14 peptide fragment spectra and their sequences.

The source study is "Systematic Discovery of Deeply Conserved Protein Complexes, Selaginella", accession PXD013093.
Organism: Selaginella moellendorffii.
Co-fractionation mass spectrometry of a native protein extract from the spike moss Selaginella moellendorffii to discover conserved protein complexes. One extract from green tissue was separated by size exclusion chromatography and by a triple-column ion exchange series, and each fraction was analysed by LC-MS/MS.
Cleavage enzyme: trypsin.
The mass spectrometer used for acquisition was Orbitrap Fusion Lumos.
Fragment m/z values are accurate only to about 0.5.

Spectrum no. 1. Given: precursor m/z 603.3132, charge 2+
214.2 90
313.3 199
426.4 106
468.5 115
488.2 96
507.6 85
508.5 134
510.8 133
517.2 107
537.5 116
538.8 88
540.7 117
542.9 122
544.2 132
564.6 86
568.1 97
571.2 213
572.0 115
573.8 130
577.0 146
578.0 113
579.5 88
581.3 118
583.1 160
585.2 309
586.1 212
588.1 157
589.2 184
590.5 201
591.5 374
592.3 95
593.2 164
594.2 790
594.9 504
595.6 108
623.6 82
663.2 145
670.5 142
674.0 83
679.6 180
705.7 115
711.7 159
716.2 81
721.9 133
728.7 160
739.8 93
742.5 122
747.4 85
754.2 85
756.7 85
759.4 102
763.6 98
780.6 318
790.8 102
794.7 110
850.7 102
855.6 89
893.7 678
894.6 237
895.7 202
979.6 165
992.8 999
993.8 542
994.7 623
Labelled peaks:
mz,ion
780.6,y7+
893.7,y8+
992.8,y9+
214.2,b2+
313.3,b3+
426.4,b4+
670.5,b6+
594.2,parent-H2O++
894.6,y8+ M+1
993.8,y9+ M+1
Candidates:
- NVVLDEFGNAK (fairly confident, 90%)
Modified residues: none | Bonds covered: 4 of 10 | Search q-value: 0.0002 | Protein's organism: Selaginella moellendorffii | Order not fixed by the main ion series: N1-V2, D5-E6, F7-K11

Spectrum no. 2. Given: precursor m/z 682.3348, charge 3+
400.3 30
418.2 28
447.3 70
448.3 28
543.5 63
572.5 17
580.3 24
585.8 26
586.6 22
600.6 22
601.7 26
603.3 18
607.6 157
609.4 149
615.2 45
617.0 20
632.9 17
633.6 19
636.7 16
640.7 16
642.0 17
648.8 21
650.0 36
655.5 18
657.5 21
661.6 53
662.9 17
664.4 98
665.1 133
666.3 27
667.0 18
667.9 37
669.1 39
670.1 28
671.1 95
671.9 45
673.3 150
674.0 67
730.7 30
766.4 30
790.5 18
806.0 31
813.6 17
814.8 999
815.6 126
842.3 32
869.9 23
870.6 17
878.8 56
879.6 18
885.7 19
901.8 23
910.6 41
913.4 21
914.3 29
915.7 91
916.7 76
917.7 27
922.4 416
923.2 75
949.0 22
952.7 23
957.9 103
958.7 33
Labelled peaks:
mz,ion
607.6,y11++
665.1,y12++
814.8,y15++
922.4,y17++
957.9,y18++
418.2,b4+
609.4,y17-H2O+++ or y17-NH3+++
Candidates:
- MASQPAMNSNKPNNVSLNK (confident, 99%)
Modified residues: none | Bonds covered: 5 of 18 | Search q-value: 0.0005 | Protein's organism: Selaginella moellendorffii | Order not fixed by the main ion series: S3-Q4, P5-M7, S9-K19

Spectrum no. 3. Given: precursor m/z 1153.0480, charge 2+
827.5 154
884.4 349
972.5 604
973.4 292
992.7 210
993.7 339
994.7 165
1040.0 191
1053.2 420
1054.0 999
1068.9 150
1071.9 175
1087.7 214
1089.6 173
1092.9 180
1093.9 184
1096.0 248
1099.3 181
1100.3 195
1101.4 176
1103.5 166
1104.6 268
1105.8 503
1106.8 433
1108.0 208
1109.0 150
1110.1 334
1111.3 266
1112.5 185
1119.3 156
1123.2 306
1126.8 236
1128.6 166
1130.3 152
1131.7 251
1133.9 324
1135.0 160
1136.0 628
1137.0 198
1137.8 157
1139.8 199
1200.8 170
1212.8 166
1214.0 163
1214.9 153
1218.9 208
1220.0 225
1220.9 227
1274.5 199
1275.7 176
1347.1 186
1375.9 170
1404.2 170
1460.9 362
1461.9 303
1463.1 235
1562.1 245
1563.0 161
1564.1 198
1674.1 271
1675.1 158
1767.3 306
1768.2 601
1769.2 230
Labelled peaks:
mz,ion
992.7,y9+
1105.8,y10+
1218.9,y11+
1460.9,y14+
1562.1,y15+
1087.7,b10+
1200.8,b11+
827.5,b7-H2O+
1106.8,y10+ M+1
1461.9,y14+ M+1
1563.0,y15+ M+1
Candidates:
- VETIDWTGGQILDNDSAEDVK (fairly confident, 90%)
Modified residues: none | Bonds covered: 5 of 20 | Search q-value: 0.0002 | Order not fixed by the main ion series: V1-W6, G8-Q10, D13-K21

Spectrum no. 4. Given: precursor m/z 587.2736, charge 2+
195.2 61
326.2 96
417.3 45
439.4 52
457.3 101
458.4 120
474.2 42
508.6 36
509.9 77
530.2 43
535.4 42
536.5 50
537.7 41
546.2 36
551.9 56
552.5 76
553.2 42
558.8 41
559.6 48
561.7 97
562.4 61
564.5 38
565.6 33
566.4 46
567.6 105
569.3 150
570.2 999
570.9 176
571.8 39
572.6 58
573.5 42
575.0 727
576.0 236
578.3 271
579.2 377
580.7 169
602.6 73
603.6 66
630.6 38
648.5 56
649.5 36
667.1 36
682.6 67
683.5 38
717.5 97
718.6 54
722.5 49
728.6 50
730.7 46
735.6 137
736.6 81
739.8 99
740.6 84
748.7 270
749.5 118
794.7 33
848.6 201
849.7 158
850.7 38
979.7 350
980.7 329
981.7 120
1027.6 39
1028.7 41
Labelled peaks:
mz,ion
457.3,y3+
735.6,y5+
848.6,y6+
979.7,y7+
195.2,b2+
326.2,b3+
717.5,b6+
1027.6,b8+
578.3,parent-H2O++
736.6,y5+ M+1
Candidates:
- GHMLYDYFK (confident, 99%)
Modified residues: none | Bonds covered: 5 of 8 | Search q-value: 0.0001 | Order not fixed by the main ion series: G1-H2, Y5-D6, Y7-F8

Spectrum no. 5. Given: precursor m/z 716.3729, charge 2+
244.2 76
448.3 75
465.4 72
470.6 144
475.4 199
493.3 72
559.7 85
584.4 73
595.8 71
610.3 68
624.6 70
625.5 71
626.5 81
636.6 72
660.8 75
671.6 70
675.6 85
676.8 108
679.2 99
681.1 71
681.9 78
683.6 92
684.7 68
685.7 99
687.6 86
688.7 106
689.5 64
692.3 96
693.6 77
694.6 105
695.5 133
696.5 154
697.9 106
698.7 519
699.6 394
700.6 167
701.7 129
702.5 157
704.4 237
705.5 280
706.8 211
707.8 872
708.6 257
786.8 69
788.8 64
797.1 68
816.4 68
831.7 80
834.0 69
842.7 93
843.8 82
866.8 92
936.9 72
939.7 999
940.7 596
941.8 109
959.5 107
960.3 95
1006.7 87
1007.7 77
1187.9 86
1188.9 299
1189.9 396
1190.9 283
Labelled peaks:
mz,ion
244.2,y2+
559.7,y5+
842.7,y8+
939.7,y9+
470.6,y9++
1189.9,y11+
493.3,b4+
687.6,b6+
786.8,b7+
1188.9,b11+
475.4,b4-H2O+
465.4,a4+
707.8,parent-H2O++
940.7,y9+ M+1
1190.9,y11+ M+1
Candidates:
- LESYPPVSSLDPK (confident, 99%)
Modified residues: none | Bonds covered: 7 of 12 | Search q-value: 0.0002 | Order not fixed by the main ion series: L1-E2, S3-Y4, S9-D11, P12-K13

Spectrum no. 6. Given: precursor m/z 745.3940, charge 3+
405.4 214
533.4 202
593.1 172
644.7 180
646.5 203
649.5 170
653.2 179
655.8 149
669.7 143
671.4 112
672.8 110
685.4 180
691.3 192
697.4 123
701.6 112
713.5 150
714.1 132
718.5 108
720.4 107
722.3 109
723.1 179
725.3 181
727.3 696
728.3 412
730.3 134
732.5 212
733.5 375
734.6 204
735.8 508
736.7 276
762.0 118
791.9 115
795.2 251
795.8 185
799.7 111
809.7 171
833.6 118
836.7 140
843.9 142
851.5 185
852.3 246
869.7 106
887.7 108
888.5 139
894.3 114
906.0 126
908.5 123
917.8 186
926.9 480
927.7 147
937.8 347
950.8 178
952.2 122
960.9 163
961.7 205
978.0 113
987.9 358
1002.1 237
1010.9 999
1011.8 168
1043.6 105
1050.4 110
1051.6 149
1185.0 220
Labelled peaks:
mz,ion
405.4,y5+
533.4,y6+
646.5,y7+
809.7,y8+
937.8,y9+
917.8,y18++
1010.9,y20++
593.1,b12++
649.5,b13++
713.5,b14++
795.2,b15++
987.9,b19++
Candidates:
- TIVSGLDAAEQVLQYLQGSGGK (fairly confident, 90%)
Modified residues: none | Bonds covered: 9 of 21 | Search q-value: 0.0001 | Order not fixed by the main ion series: T1-I2, V3-S4, G5-V12, G18-S19, G20-K22

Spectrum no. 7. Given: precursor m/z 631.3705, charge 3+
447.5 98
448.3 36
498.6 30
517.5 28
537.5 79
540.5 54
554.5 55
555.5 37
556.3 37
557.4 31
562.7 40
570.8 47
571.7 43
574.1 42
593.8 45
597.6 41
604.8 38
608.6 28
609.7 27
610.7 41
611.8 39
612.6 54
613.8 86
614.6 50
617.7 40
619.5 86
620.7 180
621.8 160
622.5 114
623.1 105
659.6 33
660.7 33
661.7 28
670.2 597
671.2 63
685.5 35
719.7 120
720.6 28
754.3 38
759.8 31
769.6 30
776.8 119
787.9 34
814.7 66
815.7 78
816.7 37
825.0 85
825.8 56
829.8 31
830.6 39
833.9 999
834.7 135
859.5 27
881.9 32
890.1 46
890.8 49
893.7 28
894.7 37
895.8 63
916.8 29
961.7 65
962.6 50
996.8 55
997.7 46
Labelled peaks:
mz,ion
620.7,y10++
670.2,y11++
719.7,y12++
776.8,y13++
833.9,y14++
Candidates:
- LLNNVVVLLVRPEEER (confident, 99%)
Modified residues: none | Bonds covered: 5 of 15 | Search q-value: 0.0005 | Order not fixed by the main ion series: V7-R16

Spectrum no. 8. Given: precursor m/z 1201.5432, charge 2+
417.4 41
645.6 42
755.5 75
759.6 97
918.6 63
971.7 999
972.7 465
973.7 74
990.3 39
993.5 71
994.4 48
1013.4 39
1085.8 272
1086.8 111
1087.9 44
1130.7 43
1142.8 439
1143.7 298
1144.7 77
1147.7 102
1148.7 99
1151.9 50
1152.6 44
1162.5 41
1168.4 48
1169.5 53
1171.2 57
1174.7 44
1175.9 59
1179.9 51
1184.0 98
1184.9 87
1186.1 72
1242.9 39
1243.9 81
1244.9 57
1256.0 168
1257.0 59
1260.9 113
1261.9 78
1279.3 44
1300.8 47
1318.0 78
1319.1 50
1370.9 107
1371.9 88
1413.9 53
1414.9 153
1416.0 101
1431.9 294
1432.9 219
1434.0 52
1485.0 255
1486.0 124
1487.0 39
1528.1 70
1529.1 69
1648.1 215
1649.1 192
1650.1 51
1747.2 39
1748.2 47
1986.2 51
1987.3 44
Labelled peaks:
mz,ion
417.4,y3+
645.6,y5+
759.6,y6+
971.7,y8+
1085.8,y9+
1142.8,y10+
1256.0,y11+
1370.9,y12+
1485.0,y13+
1648.1,y14+
1747.2,y15+
1013.4,y17++
755.5,b6+
918.6,b7+
1147.7,b9+
1260.9,b10+
1318.0,b11+
1431.9,b12+
1986.2,b17+
1130.7,b9-NH3+
1242.9,b10-H2O+
1243.9,b10-NH3+
1300.8,b11-NH3+
1413.9,b12-H2O+
1414.9,b12-NH3+
972.7,y8+ M+1
1086.8,y9+ M+1
1143.7,y10+ M+1
1244.9,b10-NH3+ M+1
1257.0,y11+ M+1
1261.9,b10+ M+1
1319.1,b11+ M+1
1371.9,y12+ M+1
1416.0,b12-NH3+ M+1
1432.9,b12+ M+1
1486.0,y13+ M+1
1649.1,y14+ M+1
1748.2,y15+ M+1
1987.3,b17+ M+1
Candidates:
- VYDYDVYNDLGNPDNDIELR (confident, 99%)
Modified residues: none | Bonds covered: 12 of 19 | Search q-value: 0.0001 | Order not fixed by the main ion series: V1-D3, Y4-D5, P13-D14, D16-I17, E18-R20

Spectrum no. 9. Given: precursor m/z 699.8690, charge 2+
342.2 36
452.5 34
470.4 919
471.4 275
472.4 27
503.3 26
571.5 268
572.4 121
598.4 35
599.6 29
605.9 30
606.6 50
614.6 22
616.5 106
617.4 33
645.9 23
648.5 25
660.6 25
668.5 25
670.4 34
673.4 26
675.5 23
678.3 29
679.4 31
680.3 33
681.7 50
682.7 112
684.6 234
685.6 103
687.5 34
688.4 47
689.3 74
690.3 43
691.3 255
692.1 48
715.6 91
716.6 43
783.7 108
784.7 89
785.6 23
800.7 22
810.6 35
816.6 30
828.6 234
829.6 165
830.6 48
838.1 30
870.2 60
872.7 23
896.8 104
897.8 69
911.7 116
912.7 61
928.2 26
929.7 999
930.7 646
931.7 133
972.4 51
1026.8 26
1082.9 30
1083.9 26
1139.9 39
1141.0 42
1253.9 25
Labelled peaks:
mz,ion
470.4,y4+
571.5,y5+
684.6,y6+
783.7,y7+
896.8,y8+
1082.9,y10+
1139.9,y11+
503.3,b6+
616.5,b7+
715.6,b8+
828.6,b9+
929.7,b10+
1026.8,b11+
452.5,y4-H2O+
598.4,b7-H2O+
810.6,b9-H2O+
911.7,b10-H2O+
687.5,a8+
691.3,parent-H2O++
471.4,y4+ M+1
572.4,y5+ M+1
617.4,b7+ M+1
685.6,y6+ M+1
716.6,b8+ M+1
897.8,y8+ M+1
912.7,b10-H2O+ M+1
930.7,b10+ M+1
Candidates:
- GMAGGELVITPPEK (confident, 99%)
Modified residues: none | Bonds covered: 8 of 13 | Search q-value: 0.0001 | Order not fixed by the main ion series: G1-A3, G5-E6, P12-K14

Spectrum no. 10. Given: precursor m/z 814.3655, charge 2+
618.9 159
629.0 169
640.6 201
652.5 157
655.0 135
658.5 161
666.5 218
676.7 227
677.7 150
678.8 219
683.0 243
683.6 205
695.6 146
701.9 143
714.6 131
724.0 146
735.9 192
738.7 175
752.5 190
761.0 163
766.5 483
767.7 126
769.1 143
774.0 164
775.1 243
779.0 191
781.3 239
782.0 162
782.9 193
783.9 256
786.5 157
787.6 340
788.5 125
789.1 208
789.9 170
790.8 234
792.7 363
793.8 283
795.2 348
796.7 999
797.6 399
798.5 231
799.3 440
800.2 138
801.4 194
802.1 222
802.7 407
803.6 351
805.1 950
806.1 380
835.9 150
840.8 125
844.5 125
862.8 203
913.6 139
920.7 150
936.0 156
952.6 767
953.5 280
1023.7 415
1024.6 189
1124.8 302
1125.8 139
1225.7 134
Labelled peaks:
mz,ion
652.5,y5+
766.5,y6+
952.6,y7+
1023.7,y8+
1124.8,y9+
1225.7,y10+
658.5,b7-H2O+
844.5,b8-H2O+
767.7,y6+ M+1
953.5,y7+ M+1
1024.6,y8+ M+1
1125.8,y9+ M+1
Candidates:
- SAIMTTAWNM[+15.9949]DNTR (confident, 99%)
Modified residues: oxidation on M10 | Bonds covered: 6 of 13 | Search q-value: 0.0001 | Order not fixed by the main ion series: S1-M4, M10-R14

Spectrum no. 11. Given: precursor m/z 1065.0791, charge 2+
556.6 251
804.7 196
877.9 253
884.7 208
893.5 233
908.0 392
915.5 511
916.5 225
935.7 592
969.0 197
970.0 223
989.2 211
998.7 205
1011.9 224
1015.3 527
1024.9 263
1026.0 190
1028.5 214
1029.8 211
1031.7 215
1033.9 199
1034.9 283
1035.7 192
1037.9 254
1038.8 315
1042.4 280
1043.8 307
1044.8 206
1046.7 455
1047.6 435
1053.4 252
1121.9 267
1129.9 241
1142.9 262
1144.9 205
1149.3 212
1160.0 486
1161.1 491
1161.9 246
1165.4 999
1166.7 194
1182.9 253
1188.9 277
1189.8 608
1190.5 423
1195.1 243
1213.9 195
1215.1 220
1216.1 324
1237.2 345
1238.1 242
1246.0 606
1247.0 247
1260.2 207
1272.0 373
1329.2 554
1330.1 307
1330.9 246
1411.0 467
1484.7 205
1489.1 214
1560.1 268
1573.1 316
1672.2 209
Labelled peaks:
mz,ion
935.7,y9+
1034.9,y10+
1188.9,y12+
1246.0,y13+
1489.1,y15+
1560.1,y16+
884.7,b8+
1038.8,b10+
1195.1,b12+
804.7,y8-H2O+
1035.7,y10+ M+1
1247.0,y13+ M+1
Candidates:
- TLELIANEGPGVLYGGVIGEK (fairly confident, 90%)
Modified residues: none | Bonds covered: 7 of 20 | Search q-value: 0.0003 | Order not fixed by the main ion series: T1-I5, N7-E8, L13-K21

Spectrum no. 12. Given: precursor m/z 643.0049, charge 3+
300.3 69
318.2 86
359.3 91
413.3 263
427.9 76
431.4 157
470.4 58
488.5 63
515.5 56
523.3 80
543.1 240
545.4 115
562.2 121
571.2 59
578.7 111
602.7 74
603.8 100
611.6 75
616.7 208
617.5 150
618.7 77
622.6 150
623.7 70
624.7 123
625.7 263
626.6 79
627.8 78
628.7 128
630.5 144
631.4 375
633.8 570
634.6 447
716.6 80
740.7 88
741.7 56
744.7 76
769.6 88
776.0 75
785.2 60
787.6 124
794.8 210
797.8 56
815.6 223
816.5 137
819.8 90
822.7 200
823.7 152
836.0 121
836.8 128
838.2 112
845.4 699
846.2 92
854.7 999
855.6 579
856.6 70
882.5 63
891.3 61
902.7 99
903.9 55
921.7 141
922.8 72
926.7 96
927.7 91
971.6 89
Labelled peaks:
mz,ion
359.3,y3+
488.5,y4+
716.6,y6+
787.6,y7+
902.7,y8+
794.8,y14++
845.4,y15++
470.4,y4-H2O+
Candidates:
- THTTVLKDEDAVEEIVK (fairly confident, 95%)
Modified residues: none | Bonds covered: 7 of 16 | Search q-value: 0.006 | Order not fixed by the main ion series: T1-H2, T4-E9, V12-E13, I15-K17

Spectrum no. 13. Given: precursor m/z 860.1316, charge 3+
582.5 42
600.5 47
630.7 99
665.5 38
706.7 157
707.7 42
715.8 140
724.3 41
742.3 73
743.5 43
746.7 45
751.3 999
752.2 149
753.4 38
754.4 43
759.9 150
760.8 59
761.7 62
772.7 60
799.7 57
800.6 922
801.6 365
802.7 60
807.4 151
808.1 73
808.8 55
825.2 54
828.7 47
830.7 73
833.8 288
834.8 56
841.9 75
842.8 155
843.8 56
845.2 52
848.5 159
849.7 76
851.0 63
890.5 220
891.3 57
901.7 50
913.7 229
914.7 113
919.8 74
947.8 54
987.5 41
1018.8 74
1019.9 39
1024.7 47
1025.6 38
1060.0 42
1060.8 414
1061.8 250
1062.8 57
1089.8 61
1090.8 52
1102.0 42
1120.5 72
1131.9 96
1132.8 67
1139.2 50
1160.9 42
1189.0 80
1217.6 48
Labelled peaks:
mz,ion
800.6,y7+
913.7,y8+
1060.8,y9+
1131.9,y10+
830.7,y16++
600.5,b7+
772.7,b9+
1018.8,b11+
1089.8,b12+
630.7,b14++
759.9,b17++
833.8,b18++
890.5,b19++
715.8,b16-H2O++
751.3,b17-H2O++
801.6,y7+ M+1
914.7,y8+ M+1
1019.9,b11+ M+1
1090.8,b12+ M+1
1132.8,y10+ M+1
Candidates:
- AGLVTSAATFVAVASTAFLPEDNVVK (fairly confident, 90%)
Modified residues: none | Bonds covered: 10 of 25 | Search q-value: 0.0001 | Order not fixed by the main ion series: A1-A7, A8-T9, V13-A14, S15-T16, P20-K26

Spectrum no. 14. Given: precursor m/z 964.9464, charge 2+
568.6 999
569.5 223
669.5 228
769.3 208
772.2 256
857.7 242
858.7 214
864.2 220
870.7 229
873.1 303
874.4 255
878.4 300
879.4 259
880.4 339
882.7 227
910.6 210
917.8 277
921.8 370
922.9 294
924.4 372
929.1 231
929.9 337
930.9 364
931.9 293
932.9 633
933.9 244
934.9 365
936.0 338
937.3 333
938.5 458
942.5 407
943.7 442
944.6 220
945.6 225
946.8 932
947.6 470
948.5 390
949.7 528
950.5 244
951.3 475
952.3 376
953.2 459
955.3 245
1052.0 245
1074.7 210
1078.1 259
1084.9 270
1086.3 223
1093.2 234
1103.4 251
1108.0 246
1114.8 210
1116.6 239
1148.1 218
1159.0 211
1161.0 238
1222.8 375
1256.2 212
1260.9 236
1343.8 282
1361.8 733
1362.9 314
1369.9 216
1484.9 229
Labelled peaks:
mz,ion
568.6,y5+
669.5,y6+
1222.8,y11+
1369.9,y12+
1484.9,y13+
873.1,y15++
1361.8,b12+
1343.8,b12-H2O+
569.5,y5+ M+1
1362.9,b12+ M+1
Candidates:
- LAFIDFGM[+15.9949]M[+15.9949]SDTPPQAR (fairly confident, 90%)
Modified residues: oxidation on M8 and oxidation on M9 | Bonds covered: 6 of 16 | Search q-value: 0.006 | Order not fixed by the main ion series: L1-A2, F3-I4, G7-D11, P13-R17